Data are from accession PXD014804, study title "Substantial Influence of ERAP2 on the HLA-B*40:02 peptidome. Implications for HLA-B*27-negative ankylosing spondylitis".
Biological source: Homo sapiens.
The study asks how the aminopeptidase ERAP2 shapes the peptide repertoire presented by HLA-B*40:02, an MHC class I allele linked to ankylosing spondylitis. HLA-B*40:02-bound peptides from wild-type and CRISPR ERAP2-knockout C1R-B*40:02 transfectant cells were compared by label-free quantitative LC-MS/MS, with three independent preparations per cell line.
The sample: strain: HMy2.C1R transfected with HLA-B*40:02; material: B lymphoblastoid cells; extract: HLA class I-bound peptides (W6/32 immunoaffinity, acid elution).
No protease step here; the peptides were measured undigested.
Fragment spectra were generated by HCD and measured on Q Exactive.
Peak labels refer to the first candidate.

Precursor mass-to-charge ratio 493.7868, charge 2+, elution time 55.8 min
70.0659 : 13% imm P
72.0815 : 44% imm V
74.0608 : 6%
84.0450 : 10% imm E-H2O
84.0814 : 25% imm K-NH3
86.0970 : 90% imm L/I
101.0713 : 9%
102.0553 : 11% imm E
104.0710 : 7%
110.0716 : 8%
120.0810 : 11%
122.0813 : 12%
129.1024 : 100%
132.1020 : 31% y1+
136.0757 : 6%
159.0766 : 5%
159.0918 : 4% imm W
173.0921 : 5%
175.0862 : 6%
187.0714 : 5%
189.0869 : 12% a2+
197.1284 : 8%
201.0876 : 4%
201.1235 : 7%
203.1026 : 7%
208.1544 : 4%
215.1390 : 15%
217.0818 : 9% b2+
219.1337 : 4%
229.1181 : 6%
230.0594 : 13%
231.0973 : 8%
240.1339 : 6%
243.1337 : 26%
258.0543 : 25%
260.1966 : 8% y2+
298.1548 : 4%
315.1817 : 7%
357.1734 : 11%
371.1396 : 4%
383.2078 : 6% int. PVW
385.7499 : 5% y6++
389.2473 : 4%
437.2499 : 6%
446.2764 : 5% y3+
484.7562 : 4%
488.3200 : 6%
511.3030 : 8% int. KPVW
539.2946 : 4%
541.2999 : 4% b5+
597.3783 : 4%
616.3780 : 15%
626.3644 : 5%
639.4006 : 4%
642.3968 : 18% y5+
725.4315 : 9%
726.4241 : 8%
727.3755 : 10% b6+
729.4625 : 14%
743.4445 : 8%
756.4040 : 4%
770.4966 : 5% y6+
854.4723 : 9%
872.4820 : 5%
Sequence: SEKPVWKL
Certainty: strong, 95%
Lower-ranked matches: none
Mods: none | Backbone bonds with an ion: 5 of 7 | Protein match: FYVE, RhoGEF and PH domain-containing protein 6 (FGD6, Q6ZV73)